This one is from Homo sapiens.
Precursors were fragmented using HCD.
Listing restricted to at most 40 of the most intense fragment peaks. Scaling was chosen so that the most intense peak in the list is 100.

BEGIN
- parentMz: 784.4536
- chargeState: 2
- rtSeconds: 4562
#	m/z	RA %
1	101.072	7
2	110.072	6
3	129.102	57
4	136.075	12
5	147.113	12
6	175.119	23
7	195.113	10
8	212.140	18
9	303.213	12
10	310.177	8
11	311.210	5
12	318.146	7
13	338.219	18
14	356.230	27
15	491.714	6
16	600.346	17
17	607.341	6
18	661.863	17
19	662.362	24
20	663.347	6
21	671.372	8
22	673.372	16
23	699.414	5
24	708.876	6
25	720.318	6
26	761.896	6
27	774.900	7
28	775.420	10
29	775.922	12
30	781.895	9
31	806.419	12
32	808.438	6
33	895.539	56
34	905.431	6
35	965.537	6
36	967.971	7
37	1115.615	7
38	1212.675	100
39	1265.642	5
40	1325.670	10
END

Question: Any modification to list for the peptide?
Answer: None to report.

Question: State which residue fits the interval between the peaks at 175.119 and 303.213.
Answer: Gap of 128.094 observed, consistent with residue mass 128.095 for lysine (K).

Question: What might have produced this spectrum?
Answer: {"KVQPGYPVVPAEKR": "secure"}

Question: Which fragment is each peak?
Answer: 101.072: Q immonium | 136.075: Y immonium | 175.119: y1 | 303.213: y2 | 318.146: internal PGY | 338.219: b3-H2O | 356.230: b3 | 600.346: y5 | 661.863: y12-H2O²⁺ | 662.362: y12-NH3²⁺ | 673.372: b6 | 699.414: y6 | 895.539: y8 | 1115.615: y10 | 1212.675: y11